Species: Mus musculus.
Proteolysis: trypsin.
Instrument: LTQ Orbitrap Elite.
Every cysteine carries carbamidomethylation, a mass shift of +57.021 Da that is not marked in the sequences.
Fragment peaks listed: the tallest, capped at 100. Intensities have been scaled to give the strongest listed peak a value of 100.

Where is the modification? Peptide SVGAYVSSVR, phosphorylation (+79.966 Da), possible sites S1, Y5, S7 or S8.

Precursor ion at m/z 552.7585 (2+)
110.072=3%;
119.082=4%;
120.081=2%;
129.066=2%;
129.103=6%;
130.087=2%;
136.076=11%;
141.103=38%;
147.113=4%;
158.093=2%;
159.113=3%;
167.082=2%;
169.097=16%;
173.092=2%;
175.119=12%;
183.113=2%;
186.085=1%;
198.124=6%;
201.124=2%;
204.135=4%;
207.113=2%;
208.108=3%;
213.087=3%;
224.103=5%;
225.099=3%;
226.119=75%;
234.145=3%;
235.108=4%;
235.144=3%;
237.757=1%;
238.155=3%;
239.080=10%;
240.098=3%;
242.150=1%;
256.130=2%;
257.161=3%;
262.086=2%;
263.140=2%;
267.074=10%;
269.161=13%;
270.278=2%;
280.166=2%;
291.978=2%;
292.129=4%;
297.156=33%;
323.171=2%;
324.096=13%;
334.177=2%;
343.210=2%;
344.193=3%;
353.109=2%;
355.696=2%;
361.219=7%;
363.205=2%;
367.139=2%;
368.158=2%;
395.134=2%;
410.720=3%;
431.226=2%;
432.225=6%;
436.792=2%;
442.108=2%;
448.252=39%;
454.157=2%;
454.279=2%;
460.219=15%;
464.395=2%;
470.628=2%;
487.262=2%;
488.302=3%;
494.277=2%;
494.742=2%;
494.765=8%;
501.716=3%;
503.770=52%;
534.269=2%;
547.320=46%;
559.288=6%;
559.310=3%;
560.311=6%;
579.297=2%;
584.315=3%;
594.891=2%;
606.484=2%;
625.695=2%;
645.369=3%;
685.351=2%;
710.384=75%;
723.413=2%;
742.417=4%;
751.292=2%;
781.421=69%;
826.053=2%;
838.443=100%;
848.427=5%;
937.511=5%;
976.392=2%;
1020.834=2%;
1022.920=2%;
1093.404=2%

Site assignment: S1 (S[Phospho]VGAYVSSVR). The assignment to S1 agrees with y6 at 710.384, y7 at 781.421 and y8 at 838.443, while the assignment to Y5 does not. Localization to S1 is in line with y6 at 710.384, y7 at 781.421 and y8 at 838.443; localization to S7 is not. With the modification on S1 there is a fit to y6 at 710.384, y7 at 781.421 and y8 at 838.443; with it on S8 there is not.

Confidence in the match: confident, 99%
Annotation: internal-GA 129.066 | imm(Y) 136.076 | y1-NH3 158.093 | b2-H3PO4 169.097 | y1 175.119 | internal-AY-CO 207.113 | b3-H3PO4 226.119 | internal-AY 235.108 | internal-YV-CO 235.144 | a2 239.080 | y2-NH3 257.161 | internal-YV 263.140 | b2 267.074 | internal-GAY 292.129 | b4-H3PO4 297.156 | b3 324.096 | internal-AYV 334.177 | y3-H2O 343.210 | y3-NH3 344.193 | y6++ 355.696 | y3 361.219 | a4 367.139 | b4 395.134 | y8-H2O++ 410.720 | y4-NH3 431.226 | y4 448.252 | b5-H3PO4 460.219 | precursor-H3PO4++ 503.770 | y5 547.320 | b6-H3PO4 559.288 | y6 710.384 | y7 781.421 | y8 838.443 | y9 937.511